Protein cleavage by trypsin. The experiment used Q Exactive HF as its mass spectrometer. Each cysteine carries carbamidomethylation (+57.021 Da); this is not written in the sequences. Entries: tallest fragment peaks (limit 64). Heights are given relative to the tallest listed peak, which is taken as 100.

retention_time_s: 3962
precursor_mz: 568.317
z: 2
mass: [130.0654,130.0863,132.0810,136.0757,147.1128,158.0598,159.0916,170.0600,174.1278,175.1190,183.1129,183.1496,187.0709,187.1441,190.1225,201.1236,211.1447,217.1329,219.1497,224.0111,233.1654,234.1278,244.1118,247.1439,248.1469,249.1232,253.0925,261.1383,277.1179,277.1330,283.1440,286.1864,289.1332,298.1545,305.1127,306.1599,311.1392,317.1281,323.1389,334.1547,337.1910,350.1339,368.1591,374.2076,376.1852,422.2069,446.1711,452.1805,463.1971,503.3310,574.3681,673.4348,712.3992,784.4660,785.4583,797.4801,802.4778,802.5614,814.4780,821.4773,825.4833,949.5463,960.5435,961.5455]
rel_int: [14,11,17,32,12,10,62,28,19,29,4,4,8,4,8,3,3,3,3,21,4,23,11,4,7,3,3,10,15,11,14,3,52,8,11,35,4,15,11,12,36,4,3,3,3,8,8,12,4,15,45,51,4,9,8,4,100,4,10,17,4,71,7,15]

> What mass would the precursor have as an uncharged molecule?
Take the m/z, subtract 1.00728, multiply what remains by 2, and you get 1134.619 Da.

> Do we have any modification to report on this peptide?
Nope.

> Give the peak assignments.
159.0916: immonium W, 175.1190: y1+, 183.1129: internal-SL-H2O, 201.1236: internal-SL, 249.1232: internal-FE-CO, 277.1179: internal-FE, 286.1864: y2-NH3+, 306.1599: a2+, 334.1547: b2+, 376.1852: internal-FEV, 463.1971: b3+, 503.3310: y4+, 574.3681: y5+, 673.4348: y6+, 784.4660: y7-H2O+, 785.4583: y7-NH3+, 802.4778: y7+, 949.5463: y8+

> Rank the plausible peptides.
{"WFEVASLKR": "very strong, 99%"}

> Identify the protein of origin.
Apolipoprotein D (KK1_006004, A0A151U267), residues 122 to 130.

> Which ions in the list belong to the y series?
y1, y4, y5, y6, y7 and y8.

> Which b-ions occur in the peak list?
b2 and b3.

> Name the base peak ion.
m/z 802.4778 is due to y7+, that is, the last 7 residues (EVASLKR), charge 1+.